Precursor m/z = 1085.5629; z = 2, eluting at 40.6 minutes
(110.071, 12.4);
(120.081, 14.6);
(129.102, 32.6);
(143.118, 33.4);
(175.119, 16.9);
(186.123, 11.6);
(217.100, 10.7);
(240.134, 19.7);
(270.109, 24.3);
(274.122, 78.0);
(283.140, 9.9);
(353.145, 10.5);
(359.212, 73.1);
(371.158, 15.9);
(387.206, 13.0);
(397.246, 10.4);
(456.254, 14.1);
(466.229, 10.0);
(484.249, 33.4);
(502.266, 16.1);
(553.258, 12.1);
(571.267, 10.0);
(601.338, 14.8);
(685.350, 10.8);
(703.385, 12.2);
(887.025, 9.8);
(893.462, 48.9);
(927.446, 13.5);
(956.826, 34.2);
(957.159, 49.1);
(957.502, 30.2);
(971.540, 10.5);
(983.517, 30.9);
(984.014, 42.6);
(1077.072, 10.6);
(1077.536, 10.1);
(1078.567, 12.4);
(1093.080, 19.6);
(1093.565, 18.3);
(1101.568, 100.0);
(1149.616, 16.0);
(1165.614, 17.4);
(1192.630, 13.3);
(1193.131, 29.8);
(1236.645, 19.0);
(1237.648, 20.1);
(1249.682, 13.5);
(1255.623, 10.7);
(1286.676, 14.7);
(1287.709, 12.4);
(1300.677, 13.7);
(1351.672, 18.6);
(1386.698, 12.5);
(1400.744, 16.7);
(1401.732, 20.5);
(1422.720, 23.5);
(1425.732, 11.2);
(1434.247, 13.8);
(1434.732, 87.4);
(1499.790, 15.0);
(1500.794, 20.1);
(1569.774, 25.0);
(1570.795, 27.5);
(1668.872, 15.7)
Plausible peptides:
1. GFPTVVFADASGKPFGGFVGGR | 90%
Modified residues: none; Elemental formula: C102H148N26O27; Theoretical neutral mass: 2169.1007 Da; Precursor mass error: +4.8 ppm; Matched intensity: 26%; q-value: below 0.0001; Protein match: Thioredoxin domain (Amuc_0147, B2ULU7); Location: 107-128; Organism: Akkermansia muciniphila; Neutral mass: 2169.111 Da; Stretches of unproven order: G1-F2, P3-V5, G12-K13, P14-G21
Identified fragments: 175.119 y1 +R, 893.462 y9, 1078.567 y11 +GK, 1165.614 y12 +S, 1236.645 y13 +A, 1351.672 y14 +D, 1422.720 y15 +A, 1569.774 y16 +F, 1668.872 y17 +V, 983.517 y20^2 +PTV, 502.266 b5, 601.338 b6 +V, 484.249 b5-H2O, 397.246 int PTVV, 120.081 Imm-F, 984.014 y20^2 13C, 1237.648 y13 13C
Probably co-isolated: LCGIPGDTLSIQDSQLIVNGKPATEWTIQR, charge 3, m/z 1085.23; its peaks: 217.100 b2, 274.122 b3, 387.206 b4, 703.385 y5, 1101.568 y9, 1499.790 y13

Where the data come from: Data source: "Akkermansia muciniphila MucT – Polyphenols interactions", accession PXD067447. Sample species: Akkermansia muciniphila ATCC BAA-835. Conditions of this sample: strain: MucT (ATCC BAA-835); material: cells; medium: basal medium; treatment: vehicle control; time: 21 h. Proteolysis was carried out with trypsin. MS2 spectra: HCD, acquired on Orbitrap Exploris 480.